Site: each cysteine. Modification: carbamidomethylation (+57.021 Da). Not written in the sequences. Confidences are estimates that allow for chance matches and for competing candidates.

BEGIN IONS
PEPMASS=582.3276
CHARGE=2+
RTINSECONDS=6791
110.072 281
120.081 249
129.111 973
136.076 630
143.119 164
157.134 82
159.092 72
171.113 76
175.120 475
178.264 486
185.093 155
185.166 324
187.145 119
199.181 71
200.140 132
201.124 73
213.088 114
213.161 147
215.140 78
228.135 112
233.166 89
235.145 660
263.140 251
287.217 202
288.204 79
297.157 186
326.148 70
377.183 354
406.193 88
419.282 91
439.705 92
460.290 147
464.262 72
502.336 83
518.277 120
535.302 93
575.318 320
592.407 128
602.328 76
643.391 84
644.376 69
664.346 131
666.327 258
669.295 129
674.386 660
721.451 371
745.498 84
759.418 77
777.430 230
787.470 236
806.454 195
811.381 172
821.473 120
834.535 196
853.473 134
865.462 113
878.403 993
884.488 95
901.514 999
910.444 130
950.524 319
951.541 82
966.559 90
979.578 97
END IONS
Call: YVNIVDATLR
Est. probability: 0.99
PTMs: none; Calculated mass: 1162.6346 Da; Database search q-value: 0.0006; From protein: NAD-specific glutamate dehydrogenase protein (RHE_CH04105, Q2K2T8); Protein positions: 733-742; Organism: Rhizobium etli; Residues whose order the peaks leave open: Y1-V2, A7-T8
Interpreted peaks: immonium Y at 136.076 | y1 at 175.120 | a2 at 235.145 | b2 at 263.140 | y2 at 288.204 | b3 at 377.183 | y4 at 460.290 | y5 at 575.318 | y6 at 674.386 | y7 at 787.470 | y8-NH3 at 884.488 | y8 at 901.514

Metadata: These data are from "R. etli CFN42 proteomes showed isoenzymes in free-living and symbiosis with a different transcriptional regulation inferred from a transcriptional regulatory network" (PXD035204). Source species: Rhizobium etli CFN 42. The sample: strain: CFN42; material: bacteroids from root nodules; setting: symbiosis with Phaseolus vulgaris; time: 18 days post-inoculation. Protease used: trypsin. Peptides were fragmented with HCD and the spectra were recorded on LTQ.